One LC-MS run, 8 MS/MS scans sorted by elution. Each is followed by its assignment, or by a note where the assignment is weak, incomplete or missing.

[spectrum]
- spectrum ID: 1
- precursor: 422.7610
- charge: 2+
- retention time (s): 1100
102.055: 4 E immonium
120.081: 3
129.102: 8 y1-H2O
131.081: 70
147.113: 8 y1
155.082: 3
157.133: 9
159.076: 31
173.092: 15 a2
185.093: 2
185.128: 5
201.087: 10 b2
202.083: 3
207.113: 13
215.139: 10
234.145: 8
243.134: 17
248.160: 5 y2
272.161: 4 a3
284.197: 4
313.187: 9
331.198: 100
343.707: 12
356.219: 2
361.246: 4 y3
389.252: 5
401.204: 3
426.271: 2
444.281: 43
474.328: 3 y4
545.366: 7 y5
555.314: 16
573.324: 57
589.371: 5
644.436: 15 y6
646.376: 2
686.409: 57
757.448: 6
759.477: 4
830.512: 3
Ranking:
1. AEVALITK, highly likely, 90%
Taxon: Akkermansia muciniphila
Probably mixed in: SAIELPSK (2+), giving b2 = 159.076; y2 = 234.145; y3 = 331.198; b4 = 401.204; y4 = 444.281; y5 = 573.324; y6 = 686.409; y7 = 757.448

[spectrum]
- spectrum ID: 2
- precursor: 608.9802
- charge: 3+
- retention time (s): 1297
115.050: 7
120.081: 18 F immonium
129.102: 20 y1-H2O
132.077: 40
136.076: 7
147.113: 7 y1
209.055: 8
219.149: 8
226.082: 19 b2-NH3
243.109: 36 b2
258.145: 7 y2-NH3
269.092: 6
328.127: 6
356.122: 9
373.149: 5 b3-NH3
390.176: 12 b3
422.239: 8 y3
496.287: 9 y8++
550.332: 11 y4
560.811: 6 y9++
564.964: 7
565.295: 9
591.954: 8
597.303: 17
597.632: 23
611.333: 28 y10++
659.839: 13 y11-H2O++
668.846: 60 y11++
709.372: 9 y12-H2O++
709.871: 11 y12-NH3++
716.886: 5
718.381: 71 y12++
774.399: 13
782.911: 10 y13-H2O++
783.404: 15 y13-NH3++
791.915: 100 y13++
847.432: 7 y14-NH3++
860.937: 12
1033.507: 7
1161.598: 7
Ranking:
1. NQFVDTEGRIDKFQK, almost certain, 99%
Taxon: Akkermansia muciniphila

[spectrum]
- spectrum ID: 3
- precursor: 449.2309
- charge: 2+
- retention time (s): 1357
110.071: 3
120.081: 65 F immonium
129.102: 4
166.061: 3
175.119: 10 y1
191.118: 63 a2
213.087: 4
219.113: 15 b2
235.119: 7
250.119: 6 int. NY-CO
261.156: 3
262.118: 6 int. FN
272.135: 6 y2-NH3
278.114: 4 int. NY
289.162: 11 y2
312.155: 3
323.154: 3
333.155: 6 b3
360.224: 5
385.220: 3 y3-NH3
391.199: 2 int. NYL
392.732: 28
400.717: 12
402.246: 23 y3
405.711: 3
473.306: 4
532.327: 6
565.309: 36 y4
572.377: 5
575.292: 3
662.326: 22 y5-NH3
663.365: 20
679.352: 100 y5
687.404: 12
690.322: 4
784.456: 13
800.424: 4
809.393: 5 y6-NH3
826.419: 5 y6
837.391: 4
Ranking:
1. AFNYLNR, highly likely, 90%
Taxon: Akkermansia muciniphila
Probably mixed in: IPDVIVGGK (2+), giving y3 = 261.156; y4 = 360.224; y5 = 473.306; y6 = 572.377; y7 = 687.404; y8 = 784.456

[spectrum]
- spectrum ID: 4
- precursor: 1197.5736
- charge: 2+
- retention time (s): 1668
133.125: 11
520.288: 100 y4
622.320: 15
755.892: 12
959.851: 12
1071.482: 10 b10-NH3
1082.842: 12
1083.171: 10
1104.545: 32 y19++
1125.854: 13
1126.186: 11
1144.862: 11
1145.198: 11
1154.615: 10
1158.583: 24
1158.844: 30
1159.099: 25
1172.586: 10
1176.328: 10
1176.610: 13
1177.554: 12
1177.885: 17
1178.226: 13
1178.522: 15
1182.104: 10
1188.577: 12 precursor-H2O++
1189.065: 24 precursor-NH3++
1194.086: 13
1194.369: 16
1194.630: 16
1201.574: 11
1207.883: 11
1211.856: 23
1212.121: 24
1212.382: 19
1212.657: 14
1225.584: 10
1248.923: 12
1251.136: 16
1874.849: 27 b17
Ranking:
1. ADQEKMSNALGRLSEEDPTFR, about even, 60%

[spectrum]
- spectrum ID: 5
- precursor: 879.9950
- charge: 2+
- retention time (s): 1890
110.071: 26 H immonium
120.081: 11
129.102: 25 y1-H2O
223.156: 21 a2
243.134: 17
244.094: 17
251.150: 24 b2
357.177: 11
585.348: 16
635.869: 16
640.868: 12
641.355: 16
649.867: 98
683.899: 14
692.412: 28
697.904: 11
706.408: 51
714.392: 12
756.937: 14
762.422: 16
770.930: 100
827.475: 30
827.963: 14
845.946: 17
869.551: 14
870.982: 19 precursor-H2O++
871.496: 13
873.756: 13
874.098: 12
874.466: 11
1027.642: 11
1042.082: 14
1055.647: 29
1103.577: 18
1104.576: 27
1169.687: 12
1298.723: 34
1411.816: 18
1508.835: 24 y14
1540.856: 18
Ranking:
1. HIVSYLSQVGKELTGK, about even, 60%

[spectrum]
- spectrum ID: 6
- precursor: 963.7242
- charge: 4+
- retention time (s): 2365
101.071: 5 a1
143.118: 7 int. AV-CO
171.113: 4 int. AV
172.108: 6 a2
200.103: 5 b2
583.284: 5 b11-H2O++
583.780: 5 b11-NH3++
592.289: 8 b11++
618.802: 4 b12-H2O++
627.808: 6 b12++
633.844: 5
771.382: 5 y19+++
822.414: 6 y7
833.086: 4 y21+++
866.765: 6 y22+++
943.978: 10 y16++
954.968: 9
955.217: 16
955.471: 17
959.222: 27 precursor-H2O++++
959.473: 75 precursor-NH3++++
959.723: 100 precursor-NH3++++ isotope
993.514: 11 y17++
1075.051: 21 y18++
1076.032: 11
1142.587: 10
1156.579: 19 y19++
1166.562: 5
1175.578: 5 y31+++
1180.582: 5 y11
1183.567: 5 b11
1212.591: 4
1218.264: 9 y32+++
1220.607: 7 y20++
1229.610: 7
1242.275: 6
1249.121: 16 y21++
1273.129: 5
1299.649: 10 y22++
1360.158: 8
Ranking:
1. QAQEAVREAAEATGQYYVNHRWLGGMLTNMSTIR, highly likely, 90%
Taxon: Akkermansia muciniphila

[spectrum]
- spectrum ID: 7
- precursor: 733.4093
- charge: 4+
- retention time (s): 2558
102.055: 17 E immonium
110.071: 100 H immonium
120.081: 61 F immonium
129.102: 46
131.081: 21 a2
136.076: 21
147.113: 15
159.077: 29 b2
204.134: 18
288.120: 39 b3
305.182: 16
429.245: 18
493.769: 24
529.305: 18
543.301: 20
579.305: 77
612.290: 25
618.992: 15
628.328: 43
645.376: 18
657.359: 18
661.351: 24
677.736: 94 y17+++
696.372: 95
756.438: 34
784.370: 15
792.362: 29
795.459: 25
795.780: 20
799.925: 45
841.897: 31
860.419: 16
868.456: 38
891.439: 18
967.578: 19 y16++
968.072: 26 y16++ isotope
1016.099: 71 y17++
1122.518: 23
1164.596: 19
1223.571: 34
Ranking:
1. SAELEQELPPLHFRLPELKQLLSSR, about even, 60%
Probably mixed in: STVRSPKTEVIDGVEHFVVSCGITSDSHPFFTGK (5+), giving y1 = 147.113; y2 = 204.134; y3 = 305.182; y6 = 696.372; b7 = 756.438; y10 = 1122.518; y11 = 1223.571

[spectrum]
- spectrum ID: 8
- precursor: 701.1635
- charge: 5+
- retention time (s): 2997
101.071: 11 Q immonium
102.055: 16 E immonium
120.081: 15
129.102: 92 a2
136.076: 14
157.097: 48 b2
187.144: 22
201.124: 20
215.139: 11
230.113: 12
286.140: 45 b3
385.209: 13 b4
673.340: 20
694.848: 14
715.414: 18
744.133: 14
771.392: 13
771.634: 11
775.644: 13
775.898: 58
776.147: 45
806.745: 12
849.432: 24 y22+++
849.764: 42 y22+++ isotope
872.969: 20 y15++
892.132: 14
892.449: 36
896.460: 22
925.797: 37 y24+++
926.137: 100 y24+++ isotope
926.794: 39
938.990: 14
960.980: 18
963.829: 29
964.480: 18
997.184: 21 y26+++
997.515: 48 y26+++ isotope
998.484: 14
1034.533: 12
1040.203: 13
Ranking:
1. GVEVQTLTQEEARNAMDTLIARVEEWKAEGK, about even, 60%

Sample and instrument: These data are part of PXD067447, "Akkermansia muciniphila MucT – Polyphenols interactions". The material is from Akkermansia muciniphila ATCC BAA-835. For digestion, trypsin was used. The instrument in this experiment was Orbitrap Exploris 480; ions were fragmented by HCD.